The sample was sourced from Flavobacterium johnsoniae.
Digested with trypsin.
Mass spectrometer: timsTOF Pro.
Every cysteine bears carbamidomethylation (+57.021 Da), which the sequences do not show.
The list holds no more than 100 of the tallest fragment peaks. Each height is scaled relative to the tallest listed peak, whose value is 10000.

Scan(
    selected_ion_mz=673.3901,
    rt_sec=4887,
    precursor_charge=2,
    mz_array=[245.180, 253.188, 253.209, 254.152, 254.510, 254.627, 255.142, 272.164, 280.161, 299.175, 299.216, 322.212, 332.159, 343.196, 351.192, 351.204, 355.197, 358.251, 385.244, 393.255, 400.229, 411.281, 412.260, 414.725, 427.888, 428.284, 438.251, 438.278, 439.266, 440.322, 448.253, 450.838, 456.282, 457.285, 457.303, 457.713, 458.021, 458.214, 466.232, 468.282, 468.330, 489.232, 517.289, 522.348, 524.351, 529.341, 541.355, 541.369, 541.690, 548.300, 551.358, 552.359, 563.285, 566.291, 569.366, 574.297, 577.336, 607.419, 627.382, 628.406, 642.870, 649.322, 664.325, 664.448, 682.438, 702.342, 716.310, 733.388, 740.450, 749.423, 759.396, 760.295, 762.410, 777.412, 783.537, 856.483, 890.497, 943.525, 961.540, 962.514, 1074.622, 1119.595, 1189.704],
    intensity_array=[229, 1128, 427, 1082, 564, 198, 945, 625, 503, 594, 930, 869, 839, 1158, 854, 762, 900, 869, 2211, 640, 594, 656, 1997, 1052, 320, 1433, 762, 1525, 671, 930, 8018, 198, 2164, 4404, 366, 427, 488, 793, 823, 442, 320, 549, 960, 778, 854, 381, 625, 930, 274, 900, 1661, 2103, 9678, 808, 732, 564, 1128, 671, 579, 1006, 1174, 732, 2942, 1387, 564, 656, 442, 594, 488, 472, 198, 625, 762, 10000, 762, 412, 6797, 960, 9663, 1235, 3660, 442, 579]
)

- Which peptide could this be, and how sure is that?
  GTILAIITDPFGK, confident, 99%

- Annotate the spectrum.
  {"b(3)-H2O+": 254.152, "b(3)+": 272.164, "y(3)+": 351.204, "b(4)+": 385.244, "a(5)+": 428.284, "b(5)-H2O+": 438.278, "y(4)+": 448.253, "b(5)+": 456.282, "a(6)+": 541.369, "b(6)-H2O+": 551.358, "y(5)+": 563.285, "b(6)+": 569.366, "y(6)+": 664.325, "b(7)-H2O+": 664.448, "b(7)+": 682.438, "y(7)-H2O+": 759.396, "y(7)+": 777.412, "y(8)+": 890.497, "y(9)-H2O+": 943.525, "y(9)+": 961.540, "y(10)+": 1074.622}

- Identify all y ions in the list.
  y3, y4, y5, y6, y7, y8, y9 and y10.

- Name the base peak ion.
  For m/z 777.412, the assignment is y(7)+: the last 7 residues (ITDPFGK), charge 1+.

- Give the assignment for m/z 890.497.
  mz=890.497; ion=y(8)+; description=the last 8 residues (IITDPFGK), charge 1+

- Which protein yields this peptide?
  Succinylglutamate desuccinylase (BKM63_04800, A0A1J7CPL9), residues 273 to 285 (not unique: other genes encoding it, 1).